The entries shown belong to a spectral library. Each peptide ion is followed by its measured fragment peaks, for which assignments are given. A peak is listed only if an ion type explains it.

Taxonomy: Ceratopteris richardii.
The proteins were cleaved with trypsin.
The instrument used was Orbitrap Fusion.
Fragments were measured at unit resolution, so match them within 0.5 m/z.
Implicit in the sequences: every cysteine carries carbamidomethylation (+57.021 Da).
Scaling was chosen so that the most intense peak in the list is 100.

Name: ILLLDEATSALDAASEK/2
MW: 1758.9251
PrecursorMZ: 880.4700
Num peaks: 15
733.37 45 y7
768.43 32 b7
804.37 54 y8
851.48 33 b8-H2O
871.27 41 precursor-H2O^2+
891.34 45 y9
938.46 30 b9-H2O
992.46 100 y10
993.37 57 y10 isotope
999.54 29 a10
1063.44 47 y11
1064.52 33 y11 isotope
1307.65 35 y13
1308.61 33 y13 isotope
1420.72 28 y14
Confidence: 99%

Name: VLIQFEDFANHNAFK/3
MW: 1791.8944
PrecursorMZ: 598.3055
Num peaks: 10
185.17 3 a2
213.13 5 b2
474.81 5 y8^2+
527.76 19 y13^3+
583.51 2 b5-H2O
589.53 14 b10^2+
670.42 17 y11^2+
734.47 24 y12^2+
791.12 100 y13^2+
847.59 10 y14^2+
Confidence: 99%